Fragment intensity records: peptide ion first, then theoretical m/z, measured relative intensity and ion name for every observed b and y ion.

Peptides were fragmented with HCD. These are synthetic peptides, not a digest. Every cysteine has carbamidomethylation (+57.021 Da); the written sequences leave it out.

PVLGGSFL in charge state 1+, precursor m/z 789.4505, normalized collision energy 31
197.13;100.0 b2
310.21;49.0 b3
593.33;45.0 y6
511.29;40.0 b6
279.17;23.0 y2
424.26;21.0 b5
658.36;21.0 b7
480.25;17.0 y5
367.23;16.0 b4
366.20;9.0 y3

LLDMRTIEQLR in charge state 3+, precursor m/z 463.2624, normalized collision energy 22
581.31;100.0 y9++
637.85;34.0 y10++
523.79;15.0 y8++
227.18;9.0 b2
545.30;2.0 y4
342.20;1.0 b3
416.26;1.0 y3
458.27;1.0 y7++

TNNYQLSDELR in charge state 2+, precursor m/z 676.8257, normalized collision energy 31
732.39;100.0 y6
619.30;68.0 y5
860.45;63.0 y7
216.10;55.0 b2
1023.51;54.0 y8
1137.55;45.0 y9
175.12;41.0 y1
330.14;28.0 b3
417.25;28.0 y3
288.20;27.0 y2
532.27;18.0 y4
493.20;13.0 b4

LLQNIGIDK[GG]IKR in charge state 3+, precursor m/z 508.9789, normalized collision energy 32
943.57;100.0 y7
472.29;89.0 y7++
649.88;66.0 y10++
585.85;54.0 y9++
773.46;50.0 y5
706.42;43.0 y11++
528.83;38.0 y8++
227.18;31.0 b2
175.12;27.0 y1
658.44;22.0 y4
1056.65;18.0 y8
443.78;15.0 y6++
886.55;15.0 y6
303.21;12.0 y2
387.24;12.0 y5++
1170.70;12.0 y9
416.30;10.0 y3
329.72;8.0 y4++
469.28;8.0 b4
355.23;6.0 b3

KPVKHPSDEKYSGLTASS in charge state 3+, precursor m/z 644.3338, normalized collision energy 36
193.08;100.0 y2
106.05;33.0 y1
325.22;24.0 b3
590.38;16.0 b5
453.32;15.0 b4
783.92;13.0 b14++
226.15;10.0 b2
869.96;10.0 b16++
834.44;8.0 b15++
264.12;6.0 y3
387.73;5.0 b7++
727.38;5.0 b13++
901.95;5.0 y17++
365.17;4.0 y4
573.82;4.0 b10++
655.35;4.0 b11++
698.86;4.0 b12++
509.77;3.0 b9++
889.49;3.0 b8
1018.53;3.0 b9
295.69;2.0 b5++
913.46;2.0 y9
344.22;1.0 b6++
535.27;1.0 y6
853.42;1.0 y16++